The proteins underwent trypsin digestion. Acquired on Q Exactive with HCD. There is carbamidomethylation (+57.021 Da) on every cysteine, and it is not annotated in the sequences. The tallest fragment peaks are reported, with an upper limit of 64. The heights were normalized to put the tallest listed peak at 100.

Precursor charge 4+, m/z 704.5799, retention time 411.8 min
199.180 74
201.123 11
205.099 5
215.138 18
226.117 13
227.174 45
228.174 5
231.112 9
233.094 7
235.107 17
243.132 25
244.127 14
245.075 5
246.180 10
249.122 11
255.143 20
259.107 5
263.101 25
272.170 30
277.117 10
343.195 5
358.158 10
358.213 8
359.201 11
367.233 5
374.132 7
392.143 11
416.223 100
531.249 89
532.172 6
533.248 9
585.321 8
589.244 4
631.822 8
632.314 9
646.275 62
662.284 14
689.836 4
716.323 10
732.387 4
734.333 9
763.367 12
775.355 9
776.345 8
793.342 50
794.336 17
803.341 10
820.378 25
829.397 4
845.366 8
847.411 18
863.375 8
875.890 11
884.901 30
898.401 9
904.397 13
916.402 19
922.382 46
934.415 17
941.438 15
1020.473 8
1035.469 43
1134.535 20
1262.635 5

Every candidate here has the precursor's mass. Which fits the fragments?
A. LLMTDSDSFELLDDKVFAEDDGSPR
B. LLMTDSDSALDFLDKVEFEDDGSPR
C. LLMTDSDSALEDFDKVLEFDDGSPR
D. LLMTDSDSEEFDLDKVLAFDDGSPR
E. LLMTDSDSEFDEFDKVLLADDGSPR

LLMTDSDSALEDFDKVLEFDDGSPR (C).

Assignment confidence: confident, 99%
Ion assignments: 272.170: y2, 359.201: y3, 416.223: y4, 531.249: y5, 646.275: y6, 793.342: y7, 922.382: y8, 1035.469: y9, 1134.535: y10, 1262.635: y11, 631.822: y11^2, 820.378: y14^2, 884.901: y15^2, 941.438: y16^2, 1020.473: y18^2, 227.174: b2, 358.213: b3, 776.345: b7, 863.375: b8, 934.415: b9, 255.143: y2-NH3, 875.890: y15-H2O^2, 845.366: b8-H2O, 916.402: b9-H2O, 199.180: a2, 205.099: MT-CO internal, 215.138: LE-CO internal, 233.094: MT internal, 235.107: DF-CO internal, 243.132: LE internal, 244.127: DK internal, 245.075: ED internal, 249.122: EF-CO internal, 259.107: EF-H2O internal, 263.101: DF internal, 277.117: EF internal, 343.195: DKV internal, 358.158: LED internal, 374.132: EDF-H2O internal, 392.143: EDF internal